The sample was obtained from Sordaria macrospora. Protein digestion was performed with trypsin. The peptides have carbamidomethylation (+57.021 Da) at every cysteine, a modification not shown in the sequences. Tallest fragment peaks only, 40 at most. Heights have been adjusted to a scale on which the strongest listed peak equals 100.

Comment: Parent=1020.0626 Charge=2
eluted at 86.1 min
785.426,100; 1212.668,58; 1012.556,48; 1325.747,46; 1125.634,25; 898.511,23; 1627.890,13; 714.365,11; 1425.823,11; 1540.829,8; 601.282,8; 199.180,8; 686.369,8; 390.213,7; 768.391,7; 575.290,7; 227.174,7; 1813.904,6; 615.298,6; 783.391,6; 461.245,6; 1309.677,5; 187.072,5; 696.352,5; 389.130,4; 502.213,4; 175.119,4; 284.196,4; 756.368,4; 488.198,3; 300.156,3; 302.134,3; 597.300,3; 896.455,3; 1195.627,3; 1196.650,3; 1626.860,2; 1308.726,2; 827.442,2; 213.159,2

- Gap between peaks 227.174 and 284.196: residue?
  Gap 57.022: glycine (G), residue mass 57.021.

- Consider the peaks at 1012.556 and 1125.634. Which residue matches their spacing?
  They sit 113.078 apart, and that matches leucine or isoleucine (L/I) (residue mass 113.084).

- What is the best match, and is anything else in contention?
    LLGESDVLSLNLPLNANTR, firm

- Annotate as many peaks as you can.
  y7 at 785.426, y11 at 1212.668, y9 at 1012.556, y12 at 1325.747, y10 at 1125.634, y8 at 898.511, b7 at 714.365, a2 at 199.180, a7 at 686.369, y3 at 390.213, y7-NH3 at 768.391, y5 at 575.290, b2 at 227.174, b6 at 615.298, y4 at 461.245, internal GE at 187.072, b7-H2O at 696.352, internal GESD at 389.130, y1 at 175.119, b3 at 284.196, internal LGE at 300.156, internal SDV at 302.134, y11-NH3 at 1195.627, y15 at 1626.860, y12-NH3 at 1308.726, b8 at 827.442, internal VL at 213.159

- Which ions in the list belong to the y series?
  y1, y3, y4, y5, y7, y8, y9, y10, y11, y12 and y15.

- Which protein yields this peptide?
  Glyoxylate reductase (SMACR_03031, A0A8S8ZVV4), residues 258 to 276.